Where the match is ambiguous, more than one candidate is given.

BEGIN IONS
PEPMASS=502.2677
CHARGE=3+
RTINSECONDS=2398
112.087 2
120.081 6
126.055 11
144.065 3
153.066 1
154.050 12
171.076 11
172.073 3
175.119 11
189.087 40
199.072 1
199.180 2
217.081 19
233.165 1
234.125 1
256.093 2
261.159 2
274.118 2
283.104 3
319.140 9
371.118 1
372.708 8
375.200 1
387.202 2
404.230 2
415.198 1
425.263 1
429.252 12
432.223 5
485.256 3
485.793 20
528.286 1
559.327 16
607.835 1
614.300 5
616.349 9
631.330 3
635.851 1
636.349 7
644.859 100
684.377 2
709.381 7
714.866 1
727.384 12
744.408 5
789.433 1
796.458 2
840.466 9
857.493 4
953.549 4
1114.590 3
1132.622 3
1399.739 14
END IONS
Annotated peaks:
m/z 175.12: y1
m/z 631.33: y5
m/z 744.41: y6
m/z 372.71: y6++
m/z 857.49: y7
m/z 429.25: y7++
m/z 485.79: y8++
m/z 559.33: y9++
m/z 616.35: y10++
m/z 644.86: y11++
m/z 709.38: y12++
m/z 217.08: b2
m/z 485.26: y4-NH3
m/z 614.30: y5-NH3
m/z 727.38: y6-NH3
m/z 840.47: y7-NH3
m/z 953.55: y8-NH3
m/z 607.84: y10-NH3++
m/z 635.85: y11-H2O++
m/z 636.35: y11-NH3++
m/z 1399.74: y12-H2O
m/z 199.07: b2-H2O
m/z 256.09: b3-H2O
m/z 371.12: b4-NH3
m/z 189.09: a2
m/z 172.07: GN internal
m/z 233.17: FL-CO internal
m/z 261.16: FL internal
m/z 319.14: GNF internal
m/z 375.20: NFL internal
m/z 432.22: GNFL internal
m/z 112.09: imm R-NH3
m/z 120.08: imm F
Leading candidate: SEGNFLILENGRR
Conf.: 99%
PTMs: none
Molecular formula: C64H105N21O21
Error: +1.2 ppm
From protein: Aminotransferase (SMACR_01849, A0A8S9A0N3)
Location: 39-51
Observed mass: 1503.781 Da
Stretches of unproven order: E9-R12

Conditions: Source organism: Sordaria macrospora. Experimental condition: strain: R19027 (wild type); genotype: wild type; genome: PRJNA391581; material: mycelium; time: 7 days; medium: BMM liquid medium; method: trypsin digestion, pH 8. Enzyme: trypsin.